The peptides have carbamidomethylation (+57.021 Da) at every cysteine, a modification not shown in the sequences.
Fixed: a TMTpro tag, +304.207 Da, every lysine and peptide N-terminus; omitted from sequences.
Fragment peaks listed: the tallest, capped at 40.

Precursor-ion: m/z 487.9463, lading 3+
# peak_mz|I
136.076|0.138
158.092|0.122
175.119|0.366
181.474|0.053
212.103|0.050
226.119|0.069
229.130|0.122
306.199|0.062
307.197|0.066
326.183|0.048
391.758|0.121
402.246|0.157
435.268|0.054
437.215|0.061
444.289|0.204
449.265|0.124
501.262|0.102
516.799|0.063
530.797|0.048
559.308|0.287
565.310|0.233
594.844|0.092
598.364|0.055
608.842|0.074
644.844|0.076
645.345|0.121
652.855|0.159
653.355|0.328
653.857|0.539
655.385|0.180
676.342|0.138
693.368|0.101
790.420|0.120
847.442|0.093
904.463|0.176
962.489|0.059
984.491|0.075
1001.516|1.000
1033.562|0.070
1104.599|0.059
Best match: RPGGPQYGVAR, probability 0.99
Modified residues: only the fixed ones | Chemical formula: C58[13C]7H105N19[15N]2O17 | Theoretical neutral mass: 1460.8173 Da | Precursor error: -0.1 ppm | Bond coverage: 10 of 10 | From protein: Protein-tyrosine kinase 2-beta (Ptk2b, Q9QVP9) | Protein's organism: Mus musculus | Order not fixed by the main ion series: none
Peaks accounted for:
mz,ion
136.076,imm Y
158.092,y1-17
175.119,y1
212.103,int PGG
226.119,int PQ
229.130,y2-17
402.246,y4
437.215,int PGGPQ
449.265,b6^2+
501.262,y10^2+
530.797,b7^2+
559.308,b8^2+
565.310,y5
598.364,b3-17
608.842,b9^2+
655.385,b4-17
676.342,y6-17
693.368,y6
790.420,y7
847.442,y8
904.463,y9
984.491,y10-17
1001.516,y10

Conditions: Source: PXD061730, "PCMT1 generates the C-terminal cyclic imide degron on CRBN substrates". The study covers Homo sapiens and Mus musculus. Sample conditions: run type: fraction series; material: hippocampus; tmt channels: wild type and Crbn knockout mice (4 each); fraction: 14. The protein sample was treated with trypsin for digestion. MS2 spectra: HCD, acquired on Orbitrap Eclipse.